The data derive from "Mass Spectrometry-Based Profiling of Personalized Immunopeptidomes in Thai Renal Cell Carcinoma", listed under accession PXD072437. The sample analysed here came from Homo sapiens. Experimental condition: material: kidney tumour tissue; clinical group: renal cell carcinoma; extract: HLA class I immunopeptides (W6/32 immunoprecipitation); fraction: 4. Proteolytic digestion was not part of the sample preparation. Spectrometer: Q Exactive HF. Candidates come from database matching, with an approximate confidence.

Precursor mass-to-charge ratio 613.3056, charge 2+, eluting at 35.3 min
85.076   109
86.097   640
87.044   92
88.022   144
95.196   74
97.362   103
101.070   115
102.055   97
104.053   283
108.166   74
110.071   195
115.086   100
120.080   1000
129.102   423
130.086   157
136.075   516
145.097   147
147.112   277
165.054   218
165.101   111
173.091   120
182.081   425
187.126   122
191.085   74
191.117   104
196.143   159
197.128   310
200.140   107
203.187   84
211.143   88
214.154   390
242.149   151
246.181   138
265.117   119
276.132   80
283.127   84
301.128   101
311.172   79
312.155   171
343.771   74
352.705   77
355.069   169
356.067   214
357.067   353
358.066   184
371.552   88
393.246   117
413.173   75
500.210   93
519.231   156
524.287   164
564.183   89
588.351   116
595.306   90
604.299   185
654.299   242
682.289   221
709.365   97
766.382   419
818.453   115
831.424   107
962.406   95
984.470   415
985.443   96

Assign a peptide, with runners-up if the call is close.
QLSMGNAMFVK, probability 99%

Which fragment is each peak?
86.097: imm(L/I)
101.070: a1+
104.053: imm(M)
120.080: imm(F)
129.102: y1-H2O+
130.086: y1-NH3+
147.112: y1+
214.154: a2+
242.149: b2+
246.181: y2+
311.172: b3-H2O+
312.155: b3-NH3+
393.246: y3+
500.210: b5-NH3+
524.287: y4+
604.299: prec-H2O++
709.365: y6+
766.382: y7+
962.406: b9-H2O+
984.470: y9+

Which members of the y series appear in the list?
y1, y2, y3, y4, y6, y7 and y9.

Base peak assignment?
The peak at m/z 120.080 comes from imm(F), that is, the immonium ion of phenylalanine.

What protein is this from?
Alpha-1-antichymotrypsin (SERPINA3, P01011), residues 134 to 144.